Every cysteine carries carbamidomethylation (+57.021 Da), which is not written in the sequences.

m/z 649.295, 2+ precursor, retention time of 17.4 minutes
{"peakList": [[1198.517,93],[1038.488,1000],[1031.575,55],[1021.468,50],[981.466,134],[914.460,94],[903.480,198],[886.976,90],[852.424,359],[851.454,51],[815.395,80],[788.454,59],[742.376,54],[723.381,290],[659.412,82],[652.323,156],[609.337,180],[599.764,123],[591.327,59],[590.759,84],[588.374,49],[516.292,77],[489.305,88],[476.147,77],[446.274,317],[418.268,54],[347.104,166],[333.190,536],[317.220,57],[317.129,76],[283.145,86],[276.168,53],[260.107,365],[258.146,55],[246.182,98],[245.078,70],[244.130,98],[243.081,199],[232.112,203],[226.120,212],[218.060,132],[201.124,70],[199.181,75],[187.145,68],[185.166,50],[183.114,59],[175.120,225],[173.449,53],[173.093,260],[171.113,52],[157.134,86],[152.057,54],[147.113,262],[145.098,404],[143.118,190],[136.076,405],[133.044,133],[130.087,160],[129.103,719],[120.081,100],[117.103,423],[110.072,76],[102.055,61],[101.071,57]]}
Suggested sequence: VCGEENYIGTR
Confidence: very high, 99%
PTMs: only the fixed ones; Theoretical neutral mass: 1296.5769 Da; Intensity explained: 52%; Backbone bonds with an ion: 10 of 10; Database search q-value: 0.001; Specificity: one end was not made by the enzyme; Order not shown by the fragments: none
Identified fragments: 102.055 Imm-E, 133.044 Imm-C(cam), 136.076 Imm-Y, 143.118 internal IG-CO, 171.113 internal IG, 175.120 y1, 218.060 internal CG, 232.112 a2, 260.107 b2, 276.168 y2, 317.129 b3, 333.190 y3, 347.104 internal CGE, 446.274 y4, 476.147 internal CGEE, 590.759 y10-H2O 2+, 591.327 y5-H2O, 599.764 y10 2+, 609.337 y5, 723.381 y6, 852.424 y7, 981.466 y8, 1021.468 y9-NH3, 1038.488 y9, 1198.517 y10

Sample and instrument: Sample details: organism: mouse cecal microbiota; treatment: 100% U-13C glucose labelling; medium: deoxygenated M9 medium with 0.3 g/L sodium thioglycolate; setting: anaerobic incubation. The peptides result from digestion with trypsin. Instrument used: Orbitrap Fusion Lumos. Fragmentation used: HCD.